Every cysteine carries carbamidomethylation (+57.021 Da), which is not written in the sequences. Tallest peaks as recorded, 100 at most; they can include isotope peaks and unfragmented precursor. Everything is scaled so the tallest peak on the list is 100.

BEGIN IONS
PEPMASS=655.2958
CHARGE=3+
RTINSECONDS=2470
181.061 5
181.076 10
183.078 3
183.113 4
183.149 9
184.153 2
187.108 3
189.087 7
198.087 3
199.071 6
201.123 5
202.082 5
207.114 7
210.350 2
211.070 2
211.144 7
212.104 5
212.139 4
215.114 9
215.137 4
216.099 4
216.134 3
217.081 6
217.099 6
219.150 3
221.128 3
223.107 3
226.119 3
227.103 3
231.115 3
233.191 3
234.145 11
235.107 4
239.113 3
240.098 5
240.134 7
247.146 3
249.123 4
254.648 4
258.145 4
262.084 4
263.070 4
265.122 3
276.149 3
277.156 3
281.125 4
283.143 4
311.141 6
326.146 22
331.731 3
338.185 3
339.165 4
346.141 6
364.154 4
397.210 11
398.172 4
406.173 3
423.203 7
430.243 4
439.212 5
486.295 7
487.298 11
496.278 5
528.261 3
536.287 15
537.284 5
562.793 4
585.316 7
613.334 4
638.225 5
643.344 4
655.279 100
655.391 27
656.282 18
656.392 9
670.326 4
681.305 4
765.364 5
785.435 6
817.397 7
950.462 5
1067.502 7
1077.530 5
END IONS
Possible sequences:
1. NT[Dehydrated]QPIM[Oxidation]DTDGSYFVYSK (uncertain)
2. NTQPIM[Oxidation]D[Dehydrated]TDGSYFVYSK (outside chance)
3. NTQPIM[Oxidation]DTD[Dehydrated]GSYFVYSK (outside chance)
4. NTQPIM[Oxidation]DT[Dehydrated]DGSYFVYSK (outside chance)
Measured neutral mass: 1962.866 Da
Matched peaks under the best match:
- y2 +SK, 234.15
- y3 +Y, 397.21
- y4 +V, 496.28
- y5 +F, 643.34
- y8 +GSY, 950.46
- b2 +NT[Dehydrated], 198.09
- b3 +Q, 326.15
- b4 +P, 423.20
- b5 +I, 536.29
- y2-H2O, 216.13
- b2-NH3, 181.06
- b4-NH3, 406.17
- int. SYF, 398.17

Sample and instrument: Proteolytic enzyme: trypsin. Recorded with HCD fragmentation (instrument: Q Exactive).